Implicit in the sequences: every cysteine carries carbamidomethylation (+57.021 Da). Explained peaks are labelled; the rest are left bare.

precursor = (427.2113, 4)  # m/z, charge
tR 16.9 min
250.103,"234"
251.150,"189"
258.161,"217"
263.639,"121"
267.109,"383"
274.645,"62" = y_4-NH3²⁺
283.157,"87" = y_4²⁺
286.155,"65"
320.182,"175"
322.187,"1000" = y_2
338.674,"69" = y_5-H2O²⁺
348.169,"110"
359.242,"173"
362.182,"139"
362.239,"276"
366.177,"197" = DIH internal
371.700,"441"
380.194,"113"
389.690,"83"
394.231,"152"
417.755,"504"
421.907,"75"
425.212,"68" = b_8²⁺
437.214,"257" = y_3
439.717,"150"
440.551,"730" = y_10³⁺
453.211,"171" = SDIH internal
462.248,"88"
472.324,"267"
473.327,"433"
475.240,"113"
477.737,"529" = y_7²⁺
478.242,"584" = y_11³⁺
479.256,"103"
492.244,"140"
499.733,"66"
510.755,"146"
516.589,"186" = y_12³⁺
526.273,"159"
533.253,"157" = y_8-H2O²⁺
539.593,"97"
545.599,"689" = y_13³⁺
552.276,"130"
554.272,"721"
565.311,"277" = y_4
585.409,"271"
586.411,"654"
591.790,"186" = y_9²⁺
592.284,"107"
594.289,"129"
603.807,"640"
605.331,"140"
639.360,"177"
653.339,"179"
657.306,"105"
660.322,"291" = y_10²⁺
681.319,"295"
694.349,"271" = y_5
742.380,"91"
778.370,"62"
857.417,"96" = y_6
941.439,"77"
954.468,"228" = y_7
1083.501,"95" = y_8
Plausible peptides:
#1 ASDIHVEPYEKDFR, very strong
Chemical formula: C76H112N20O25
Calculated monoisotopic mass: 1704.8107 Da
Intensity explained: 41%
Cleavages seen: 12 of 13
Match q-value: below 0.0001
Species: Myxococcus xanthus
Measured neutral mass: 1704.816 Da
Order not shown by the fragments: F13-R14
Probably mixed in: EHILLAR (2+), giving b_2 267.11, y_3 359.24, b_3 380.19, y_4 472.32, y_5 585.41

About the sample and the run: The sample is from Myxococcus xanthus. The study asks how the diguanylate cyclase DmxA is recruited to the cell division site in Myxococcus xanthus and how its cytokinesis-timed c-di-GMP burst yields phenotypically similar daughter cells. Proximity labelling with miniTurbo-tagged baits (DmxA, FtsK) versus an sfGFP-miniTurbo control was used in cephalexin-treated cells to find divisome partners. Recorded for this sample: material: cells; treatment: biotin 100 µM and cephalexin 35 µg/ml; time: 4 h; medium: 1% CTT liquid medium; extract: streptavidin enrichment of biotinylated proteins, on-bead tryptic digest. Proteolytic enzyme: trypsin. Recorded with HCD fragmentation (instrument: Orbitrap Exploris 480).